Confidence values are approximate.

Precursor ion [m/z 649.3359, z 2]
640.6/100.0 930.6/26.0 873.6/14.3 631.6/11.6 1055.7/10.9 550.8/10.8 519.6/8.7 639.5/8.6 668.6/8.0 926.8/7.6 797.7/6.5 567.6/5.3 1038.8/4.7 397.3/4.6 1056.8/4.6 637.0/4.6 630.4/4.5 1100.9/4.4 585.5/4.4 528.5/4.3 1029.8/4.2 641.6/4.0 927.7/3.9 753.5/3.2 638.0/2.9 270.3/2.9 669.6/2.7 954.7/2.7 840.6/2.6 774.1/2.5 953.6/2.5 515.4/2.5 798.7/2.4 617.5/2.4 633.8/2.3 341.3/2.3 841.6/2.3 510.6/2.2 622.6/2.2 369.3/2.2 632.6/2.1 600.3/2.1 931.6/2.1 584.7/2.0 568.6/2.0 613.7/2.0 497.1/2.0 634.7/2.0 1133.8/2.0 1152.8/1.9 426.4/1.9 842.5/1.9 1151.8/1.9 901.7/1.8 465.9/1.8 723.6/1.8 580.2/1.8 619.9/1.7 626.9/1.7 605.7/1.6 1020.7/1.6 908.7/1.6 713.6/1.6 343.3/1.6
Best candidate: EIEEETGIHIK (very high)
Calculated mass: 1296.6561 Da; Precursor mass error: +0.8 ppm; Explained intensity: 54%; Bond coverage: 7 of 10; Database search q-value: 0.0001; Neutral mass: 1296.657 Da
Ion assignments: [(397.3, "y3"), (510.6, "y4"), (519.6, "y9-H2O++"), (528.5, "y9++"), (567.6, "y5"), (568.6, "y5 M+1"), (630.4, "b5"), (640.6, "precursor-H2O++"), (668.6, "y6"), (669.6, "y6 M+1"), (797.7, "y7"), (798.7, "y7 M+1"), (873.6, "a8"), (926.8, "y8"), (927.7, "y8 M+1"), (1055.7, "y9"), (1056.8, "y9 M+1")]

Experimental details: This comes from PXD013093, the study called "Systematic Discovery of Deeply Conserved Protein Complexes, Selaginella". Source species: Selaginella moellendorffii. Sample conditions: run type: fraction series; material: green tissue; extract: native protein extract, size exclusion chromatography; fraction: SEC fraction 26. The digest was prepared with trypsin. Data were collected on Orbitrap Fusion Lumos. The fragment scans are low resolution (about ±0.5 m/z).